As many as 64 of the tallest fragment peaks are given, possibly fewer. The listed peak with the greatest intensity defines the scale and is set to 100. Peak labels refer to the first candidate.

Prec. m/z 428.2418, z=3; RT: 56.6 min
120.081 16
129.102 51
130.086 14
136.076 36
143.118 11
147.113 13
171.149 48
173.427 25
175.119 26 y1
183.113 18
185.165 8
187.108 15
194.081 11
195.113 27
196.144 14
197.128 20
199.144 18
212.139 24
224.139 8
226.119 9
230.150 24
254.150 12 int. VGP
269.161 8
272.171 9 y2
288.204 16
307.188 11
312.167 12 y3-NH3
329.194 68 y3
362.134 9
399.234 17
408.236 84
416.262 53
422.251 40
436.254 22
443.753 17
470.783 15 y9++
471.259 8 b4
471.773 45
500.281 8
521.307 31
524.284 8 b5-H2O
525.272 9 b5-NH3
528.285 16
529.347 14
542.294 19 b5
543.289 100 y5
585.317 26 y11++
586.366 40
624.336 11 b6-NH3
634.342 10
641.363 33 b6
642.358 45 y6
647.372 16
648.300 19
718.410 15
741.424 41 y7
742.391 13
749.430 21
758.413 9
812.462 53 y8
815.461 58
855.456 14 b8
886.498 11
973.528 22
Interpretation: INDKAVVDVGPR - secure
PTMs: none
Formula: C55H95N17O18
Error: -0.4 ppm
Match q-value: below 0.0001
From protein: Hydantoinase/oxoprolinase family protein (WMQ36_07655, A0ABV1D6X5)
Protein's organism: Enterocloster hominis

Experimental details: Sample conditions: material: cell lysate; treatment: vehicle (DMSO); time: 4 h. Peptides were produced with trypsin as the protease. Instrument of acquisition: Orbitrap Fusion.